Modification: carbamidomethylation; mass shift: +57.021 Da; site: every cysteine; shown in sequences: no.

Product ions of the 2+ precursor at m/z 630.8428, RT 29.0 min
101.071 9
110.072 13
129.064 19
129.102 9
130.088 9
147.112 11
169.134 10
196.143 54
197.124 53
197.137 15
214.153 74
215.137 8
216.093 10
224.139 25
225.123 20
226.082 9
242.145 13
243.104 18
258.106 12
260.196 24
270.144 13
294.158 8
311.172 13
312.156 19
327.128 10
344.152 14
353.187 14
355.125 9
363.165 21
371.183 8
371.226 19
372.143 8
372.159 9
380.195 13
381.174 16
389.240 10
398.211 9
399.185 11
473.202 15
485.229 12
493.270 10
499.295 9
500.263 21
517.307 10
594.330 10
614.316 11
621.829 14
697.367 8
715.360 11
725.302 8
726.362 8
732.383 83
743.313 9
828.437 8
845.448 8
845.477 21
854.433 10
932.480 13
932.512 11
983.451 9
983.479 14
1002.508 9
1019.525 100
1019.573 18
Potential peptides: {"QISSITNQELK": "99%"}
Modified residues: none
Calculated mass: 1259.6721 Da
Intensity explained: 56%
Bonds covered: 8 of 10
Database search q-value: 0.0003
Source protein: Intraflagellar transport protein 74 homolog (Ift74, Q8BKE9)
Residues: 409-419
Stretches of unproven order: Q1-I2, T6-N7
Interpreted peaks:
mz,ion
101.071,a1
129.102,y1-H2O
130.088,y1-NH3
147.112,y1
214.153,a2
215.137,internal-IT
224.139,b2-H2O
225.123,b2-NH3
260.196,y2
311.172,b3-H2O
312.156,b3-NH3
371.226,y3-H2O
389.240,y3
398.211,b4-H2O
399.185,b4-NH3
473.202,internal-TNQE
499.295,y4-H2O
500.263,y4-NH3
517.307,y4
614.316,y5-NH3
621.829,precursor-H2O^2+
715.360,y6-NH3
732.383,y6
828.437,y7-NH3
845.477,y7
854.433,b8-H2O
932.512,y8
983.479,b9-H2O
1002.508,y9-NH3
1019.525,y9

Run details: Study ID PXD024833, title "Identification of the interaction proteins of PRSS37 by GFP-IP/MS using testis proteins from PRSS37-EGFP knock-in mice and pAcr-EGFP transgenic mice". organism=Mus musculus. Experimental condition: material: testis; genotype: PRSS37-EGFP knock-in heterozygous; extract: anti-GFP immunoprecipitation. The proteins were cleaved with trypsin. Data were collected on TripleTOF 5600.